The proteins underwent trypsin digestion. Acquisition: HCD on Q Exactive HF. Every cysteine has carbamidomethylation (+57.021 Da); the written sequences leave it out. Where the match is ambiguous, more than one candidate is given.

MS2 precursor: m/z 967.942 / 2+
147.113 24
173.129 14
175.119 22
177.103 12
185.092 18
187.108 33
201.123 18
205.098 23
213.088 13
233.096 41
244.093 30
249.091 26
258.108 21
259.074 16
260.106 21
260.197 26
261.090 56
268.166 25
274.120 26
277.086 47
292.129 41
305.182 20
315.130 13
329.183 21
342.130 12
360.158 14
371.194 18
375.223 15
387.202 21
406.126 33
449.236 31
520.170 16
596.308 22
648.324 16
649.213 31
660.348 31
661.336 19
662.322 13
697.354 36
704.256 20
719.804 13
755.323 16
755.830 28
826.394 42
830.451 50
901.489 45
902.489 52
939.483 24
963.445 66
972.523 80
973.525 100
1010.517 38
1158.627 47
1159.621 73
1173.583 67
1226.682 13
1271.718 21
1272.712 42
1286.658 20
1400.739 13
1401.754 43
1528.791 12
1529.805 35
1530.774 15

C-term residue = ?
K (lysine).

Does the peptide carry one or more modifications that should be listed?
Yes. Modification(s): oxidation on M1.

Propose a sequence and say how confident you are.
1. M[+15.9949]EENEIYAIETFGSTGK, probability 99%

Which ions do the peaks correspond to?
1173.58 y11, 277.09 b2, 826.39 y8, 292.13 int(FGS), 1010.52 y10, 697.35 y7, 406.13 b3, 187.11 y2-NH3, 649.21 b5, 449.24 y5, 274.12 int(FGS-H2O), 249.09 a2, 939.48 y9, 147.11 y1, 596.31 y6, 305.18 y3, 1286.66 y12, 259.07 b2-H2O, 520.17 b4, 213.09 b2-CH4SO, 342.13 b3-CH4SO

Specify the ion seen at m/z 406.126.
That's b3 at m/z 406.126, in other words the first 3 residues (MEE), charge 1+.

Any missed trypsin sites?
No site was missed.

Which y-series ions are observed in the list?
y1, y3, y5, y6, y7, y8, y9, y10, y11 and y12.

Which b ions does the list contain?
b2, b3, b4 and b5.